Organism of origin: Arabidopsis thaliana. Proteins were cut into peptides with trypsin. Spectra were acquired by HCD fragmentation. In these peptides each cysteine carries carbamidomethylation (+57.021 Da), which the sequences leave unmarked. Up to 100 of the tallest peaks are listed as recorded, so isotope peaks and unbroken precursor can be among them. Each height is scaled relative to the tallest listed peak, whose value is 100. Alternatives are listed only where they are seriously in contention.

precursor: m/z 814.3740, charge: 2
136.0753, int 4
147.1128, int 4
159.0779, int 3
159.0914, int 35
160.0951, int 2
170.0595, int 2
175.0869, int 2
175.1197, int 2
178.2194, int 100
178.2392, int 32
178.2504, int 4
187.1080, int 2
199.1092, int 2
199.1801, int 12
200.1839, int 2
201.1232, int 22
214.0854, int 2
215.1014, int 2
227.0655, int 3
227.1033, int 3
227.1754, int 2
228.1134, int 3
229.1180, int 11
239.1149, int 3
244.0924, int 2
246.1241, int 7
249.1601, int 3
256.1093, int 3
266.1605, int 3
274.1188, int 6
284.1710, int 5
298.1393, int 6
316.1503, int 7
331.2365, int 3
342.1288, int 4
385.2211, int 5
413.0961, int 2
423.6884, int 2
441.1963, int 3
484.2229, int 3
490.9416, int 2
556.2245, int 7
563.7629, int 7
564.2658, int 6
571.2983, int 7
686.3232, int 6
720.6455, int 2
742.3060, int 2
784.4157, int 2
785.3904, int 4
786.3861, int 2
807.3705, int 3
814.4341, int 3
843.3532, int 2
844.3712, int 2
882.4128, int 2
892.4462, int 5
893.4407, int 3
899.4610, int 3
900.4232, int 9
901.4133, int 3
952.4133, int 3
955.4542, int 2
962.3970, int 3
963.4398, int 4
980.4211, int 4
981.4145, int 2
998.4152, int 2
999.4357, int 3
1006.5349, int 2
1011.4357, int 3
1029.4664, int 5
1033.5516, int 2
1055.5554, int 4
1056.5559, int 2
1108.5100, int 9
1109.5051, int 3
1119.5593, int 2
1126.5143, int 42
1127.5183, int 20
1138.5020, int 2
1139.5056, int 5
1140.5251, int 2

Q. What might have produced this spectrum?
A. DISWPEDVDWTHK [0.99]

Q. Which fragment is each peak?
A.
* 147.1128 = y_1
* 159.0914 = W immonium
* 160.0951 = W immonium 13C
* 187.1080 = int DV-CO
* 199.1092 = int PE-CO
* 201.1232 = a_2
* 215.1014 = int DV
* 227.1033 = int PE
* 229.1180 = b_2
* 239.1149 = int TH
* 246.1241 = int SW-CO
* 256.1093 = int SW-H2O
* 266.1605 = y_2-H2O
* 274.1188 = int SW
* 284.1710 = y_2
* 298.1393 = b_3-H2O
* 316.1503 = b_3
* 342.1288 = int PED
* 385.2211 = y_3
* 441.1963 = int PEDV
* 484.2229 = b_4-H2O
* 556.2245 = int PEDVD
* 563.7629 = y_9^2
* 564.2658 = y_9^2 13C
* 571.2983 = y_4
* 686.3232 = y_5
* 742.3060 = int PEDVDW
* 785.3904 = y_6
* 843.3532 = b_7
* 882.4128 = y_7-H2O
* 900.4232 = y_7
* 1029.4664 = y_8
* 1108.5100 = y_9-H2O
* 1109.5051 = y_9-H2O 13C
* 1126.5143 = y_9
* 1127.5183 = y_9 13C